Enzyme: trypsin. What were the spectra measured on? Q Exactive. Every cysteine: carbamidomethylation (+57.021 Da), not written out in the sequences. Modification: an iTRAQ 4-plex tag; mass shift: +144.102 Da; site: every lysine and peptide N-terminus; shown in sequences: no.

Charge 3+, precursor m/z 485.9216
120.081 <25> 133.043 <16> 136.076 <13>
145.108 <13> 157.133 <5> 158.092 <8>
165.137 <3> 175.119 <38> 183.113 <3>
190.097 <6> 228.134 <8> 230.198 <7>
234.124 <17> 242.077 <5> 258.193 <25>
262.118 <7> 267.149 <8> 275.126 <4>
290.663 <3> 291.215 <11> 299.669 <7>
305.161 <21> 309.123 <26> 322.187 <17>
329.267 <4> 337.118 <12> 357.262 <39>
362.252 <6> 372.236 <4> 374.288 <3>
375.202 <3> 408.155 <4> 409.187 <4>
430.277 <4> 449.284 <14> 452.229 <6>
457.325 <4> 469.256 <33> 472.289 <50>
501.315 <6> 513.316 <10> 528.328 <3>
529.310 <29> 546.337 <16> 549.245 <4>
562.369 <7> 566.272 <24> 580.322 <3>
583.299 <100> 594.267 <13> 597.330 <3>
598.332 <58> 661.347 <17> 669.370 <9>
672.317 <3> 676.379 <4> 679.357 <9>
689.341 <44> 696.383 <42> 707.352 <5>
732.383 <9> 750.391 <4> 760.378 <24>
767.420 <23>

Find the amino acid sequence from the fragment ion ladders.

From precursor m/z 485.9216 and charge 3+, the neutral mass comes to 1454.743 Da.

Start at 19.018 (water plus a proton) and follow the y series from the C-terminus:
y1 175.119: +156.101 = R
y2 322.187: +147.068 = F
y3 469.256: +147.069 = F
y4 583.299: +114.043 = N
y5 696.383: +113.084 = L/I
y6 767.420: +71.037 = A
MH+ exceeds the last y ion by 688.33, corresponding to unidentified residues

b series, reading in from the N-terminus, initial value a proton (1.007):
b1 258.193: +257.186 = L/I with the terminal +144.10
b2 357.262: +99.069 = V
b3 472.289: +115.027 = perhaps D
b4 529.310: +57.021 = G
b5 689.341: +160.031 = C(+57.02)
b6 760.378: +71.037 = A

Combined: LV[115.027]GCALNFFR. These steps give only the mass of each gap. L stands for leucine or isoleucine, which have the same mass.

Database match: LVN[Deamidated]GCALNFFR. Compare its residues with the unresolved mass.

N[Deamidated] accounts for the 115.027 gap (calc. 115.027).
Peptide mass: 1454.746 Da (calculated).

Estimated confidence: 99%
Ion assignments:
* 120.08 = F immonium
* 133.04 = C(cam) immonium
* 145.11 = whole tag
* 158.09 = y1-NH3
* 175.12 = y1
* 228.13 = int LN
* 230.20 = a1
* 234.12 = int NF-CO
* 258.19 = b1
* 262.12 = int NF
* 305.16 = y2-NH3
* 322.19 = y2
* 329.27 = a2
* 357.26 = b2
* 375.20 = int LNF
* 409.19 = int NFF
* 452.23 = y3-NH3
* 469.26 = y3
* 472.29 = b3
* 501.32 = a4
* 529.31 = b4
* 566.27 = y4-NH3
* 583.30 = y4
* 661.35 = a5
* 672.32 = b5-NH3
* 679.36 = y5-NH3
* 689.34 = b5
* 696.38 = y5
* 732.38 = a6
* 750.39 = y6-NH3
* 760.38 = b6
* 767.42 = y6